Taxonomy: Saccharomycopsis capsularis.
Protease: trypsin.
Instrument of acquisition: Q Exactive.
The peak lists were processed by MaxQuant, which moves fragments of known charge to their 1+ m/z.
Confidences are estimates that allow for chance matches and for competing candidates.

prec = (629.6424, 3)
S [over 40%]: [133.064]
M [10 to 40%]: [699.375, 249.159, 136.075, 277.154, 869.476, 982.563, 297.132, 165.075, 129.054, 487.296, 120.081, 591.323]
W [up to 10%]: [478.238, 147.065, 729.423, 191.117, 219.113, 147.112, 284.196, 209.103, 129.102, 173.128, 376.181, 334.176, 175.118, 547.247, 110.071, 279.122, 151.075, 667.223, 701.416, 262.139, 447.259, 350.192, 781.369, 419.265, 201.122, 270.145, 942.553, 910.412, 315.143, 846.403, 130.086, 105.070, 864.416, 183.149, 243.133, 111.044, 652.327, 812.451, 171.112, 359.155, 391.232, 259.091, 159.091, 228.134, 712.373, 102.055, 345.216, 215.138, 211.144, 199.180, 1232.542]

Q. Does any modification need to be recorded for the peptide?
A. Nope.

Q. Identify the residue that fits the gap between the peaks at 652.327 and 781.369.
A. Taking the difference yields 129.042, in agreement with glutamate (E), residue mass 129.043.

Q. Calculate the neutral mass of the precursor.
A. 1885.905 Da [(m/z − 1.00728) × 3].

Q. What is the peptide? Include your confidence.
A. HAPTALADSLEEYLNDK (99%)

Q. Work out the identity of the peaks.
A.
- imm Y, 136.075
- b6, 591.323
- b5, 478.238
- y1, 147.112
- b2, 209.103
- y1-18, 129.102
- y3, 376.181
- imm H, 110.071
- y2, 262.139
- y6, 781.369
- y7, 910.412
- b9-18, 846.403
- y1-17, 130.086
- b9, 864.416
- y5, 652.327
- y3-17, 359.155
- imm E, 102.055